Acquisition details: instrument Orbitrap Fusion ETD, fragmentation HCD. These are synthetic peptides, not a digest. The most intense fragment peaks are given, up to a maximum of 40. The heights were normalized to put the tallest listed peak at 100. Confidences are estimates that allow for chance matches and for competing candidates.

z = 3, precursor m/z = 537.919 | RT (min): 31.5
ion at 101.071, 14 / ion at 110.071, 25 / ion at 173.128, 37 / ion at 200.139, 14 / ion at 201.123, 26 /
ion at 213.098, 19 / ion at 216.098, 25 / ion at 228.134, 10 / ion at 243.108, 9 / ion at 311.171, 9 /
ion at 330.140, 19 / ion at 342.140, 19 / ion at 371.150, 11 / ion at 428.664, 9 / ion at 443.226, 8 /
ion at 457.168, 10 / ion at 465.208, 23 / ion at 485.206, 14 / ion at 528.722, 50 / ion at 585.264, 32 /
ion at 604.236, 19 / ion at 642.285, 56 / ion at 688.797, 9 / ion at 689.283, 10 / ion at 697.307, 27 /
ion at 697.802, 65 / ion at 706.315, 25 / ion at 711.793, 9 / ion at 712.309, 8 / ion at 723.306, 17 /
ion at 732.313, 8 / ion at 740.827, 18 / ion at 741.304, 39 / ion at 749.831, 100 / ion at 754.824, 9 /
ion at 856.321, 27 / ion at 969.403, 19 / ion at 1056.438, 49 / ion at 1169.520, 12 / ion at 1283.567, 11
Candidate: LSQNLSLDHFDEHG
How sure: very high
Mods: none
Molecular formula: C69H102N20O25
Calculated monoisotopic mass: 1610.7325 Da
Explained intensity: 86%
Backbone bonds with an ion: 12 of 13
Termini: one end was not made by the enzyme
Order not fixed by the main ion series: H13-G14
Annotation:
ion at 101.071, 14 "imm(Q)" / ion at 110.071, 25 "imm(H)" / ion at 173.128, 37 "a2" / ion at 200.139, 14 "internal NL-CO" / ion at 201.123, 26 "b2" /
ion at 213.098, 19 "y2" / ion at 216.098, 25 "internal SQ" / ion at 228.134, 10 "internal NL" / ion at 243.108, 9 "internal QN" / ion at 311.171, 9 "b3-H2O" /
ion at 330.140, 19 "internal SQN" / ion at 342.140, 19 "y3" / ion at 371.150, 11 "y6++" / ion at 428.664, 9 "y7++" / ion at 443.226, 8 "b4" /
ion at 457.168, 10 "y4" / ion at 465.208, 23 "?" / ion at 485.206, 14 "y8++" / ion at 528.722, 50 "y9++" / ion at 585.264, 32 "y10++" /
ion at 604.236, 19 "y5" / ion at 642.285, 56 "y11++" / ion at 688.797, 9 "?" / ion at 689.283, 10 "?" / ion at 697.307, 27 "y12-H2O++" /
ion at 697.802, 65 "y12-NH3++" / ion at 706.315, 25 "y12++" / ion at 711.793, 9 "?" / ion at 712.309, 8 "?" / ion at 723.306, 17 "?" /
ion at 732.313, 8 "?" / ion at 740.827, 18 "y13-H2O++" / ion at 741.304, 39 "?" / ion at 749.831, 100 "y13++" / ion at 754.824, 9 "?" /
ion at 856.321, 27 "y7" / ion at 969.403, 19 "y8" / ion at 1056.438, 49 "y9" / ion at 1169.520, 12 "y10" / ion at 1283.567, 11 "y11"